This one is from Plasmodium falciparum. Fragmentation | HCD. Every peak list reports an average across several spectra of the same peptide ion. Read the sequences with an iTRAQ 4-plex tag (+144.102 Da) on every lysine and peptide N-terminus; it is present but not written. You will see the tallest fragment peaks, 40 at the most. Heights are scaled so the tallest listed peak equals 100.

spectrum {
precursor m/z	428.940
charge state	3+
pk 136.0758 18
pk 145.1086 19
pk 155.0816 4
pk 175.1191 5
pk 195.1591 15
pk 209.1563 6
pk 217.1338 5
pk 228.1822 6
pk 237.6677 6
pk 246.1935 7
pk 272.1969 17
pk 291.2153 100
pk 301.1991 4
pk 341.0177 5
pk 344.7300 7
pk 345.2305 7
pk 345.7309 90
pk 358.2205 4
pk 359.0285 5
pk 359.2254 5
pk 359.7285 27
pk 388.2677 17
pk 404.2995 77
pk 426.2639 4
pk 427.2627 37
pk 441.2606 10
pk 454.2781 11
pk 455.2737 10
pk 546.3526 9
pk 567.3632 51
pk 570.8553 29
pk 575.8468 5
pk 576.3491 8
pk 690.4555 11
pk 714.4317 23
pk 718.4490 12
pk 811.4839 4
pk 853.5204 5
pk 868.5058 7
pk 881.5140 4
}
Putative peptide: KGPFYIK
Assignment confidence: very high, 99%
Elemental formula: C55[13C]9H101N12[15N]3O12; Monoisotopic mass: 1283.7967 Da; Bonds covered: 6 of 6; Source protein: Falcilysin (FLN, Q76NL8); Position in protein: 345-351; Protein's organism: Plasmodium falciparum
Ions assigned:
- 136.08: imm Y
- 145.11: tag ion
- 155.08: int GP
- 209.16: b1^2
- 237.67: b2^2
- 291.22: y1
- 359.73: b4^2
- 404.30: y2
- 441.26: b5^2
- 567.36: y3
- 690.46: a4
- 714.43: y4
- 718.45: b4
- 811.48: y5
- 853.52: a5
- 868.51: y6
- 881.51: b5